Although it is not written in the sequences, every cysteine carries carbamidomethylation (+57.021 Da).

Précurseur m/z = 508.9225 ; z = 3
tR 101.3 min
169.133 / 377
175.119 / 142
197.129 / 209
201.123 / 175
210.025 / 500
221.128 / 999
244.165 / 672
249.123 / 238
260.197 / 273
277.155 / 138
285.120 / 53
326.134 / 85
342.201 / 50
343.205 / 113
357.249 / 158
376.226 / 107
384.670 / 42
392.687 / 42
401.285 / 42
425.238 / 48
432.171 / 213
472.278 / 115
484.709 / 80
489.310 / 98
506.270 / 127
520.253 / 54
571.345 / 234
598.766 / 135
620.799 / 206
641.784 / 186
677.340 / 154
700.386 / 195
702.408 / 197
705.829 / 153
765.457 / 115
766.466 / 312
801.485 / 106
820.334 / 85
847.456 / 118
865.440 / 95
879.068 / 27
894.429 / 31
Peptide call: SSQEVFFEVDLPK
Estimated probability: 99%
Mods: none; Theoretical neutral mass: 1523.7508 Da; Share of listed intensity explained: 24%; Observed mass: 1523.746 Da; Order taken from the database: S1-E4, V5-F6, P12-K13
Fragment assignments:
169.133 / 377 "n/a"
175.119 / 142 "n/a"
197.129 / 209 "n/a"
201.123 / 175 "n/a"
210.025 / 500 "n/a"
221.128 / 999 "n/a"
244.165 / 672 "y2"
249.123 / 238 "n/a"
260.197 / 273 "n/a"
277.155 / 138 "n/a"
285.120 / 53 "b3-H2O"
326.134 / 85 "n/a"
342.201 / 50 "n/a"
343.205 / 113 "n/a"
357.249 / 158 "y3"
376.226 / 107 "n/a"
384.670 / 42 "n/a"
392.687 / 42 "n/a"
401.285 / 42 "n/a"
425.238 / 48 "int VDLP"
432.171 / 213 "b4"
472.278 / 115 "y4"
484.709 / 80 "n/a"
489.310 / 98 "n/a"
506.270 / 127 "n/a"
520.253 / 54 "n/a"
571.345 / 234 "y5"
598.766 / 135 "n/a"
620.799 / 206 "n/a"
641.784 / 186 "n/a"
677.340 / 154 "n/a"
700.386 / 195 "y6"
702.408 / 197 "n/a"
705.829 / 153 "n/a"
765.457 / 115 "n/a"
766.466 / 312 "n/a"
801.485 / 106 "n/a"
820.334 / 85 "n/a"
847.456 / 118 "y7"
865.440 / 95 "n/a"
879.068 / 27 "n/a"
894.429 / 31 "n/a"

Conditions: The biological source of the sample is Salmo salar. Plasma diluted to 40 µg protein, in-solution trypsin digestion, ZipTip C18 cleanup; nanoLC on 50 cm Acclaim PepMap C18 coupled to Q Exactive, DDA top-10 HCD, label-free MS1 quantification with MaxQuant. Conditions of this sample: material: blood plasma. Digest: trypsin. Measurements were performed with Q Exactive as the instrument.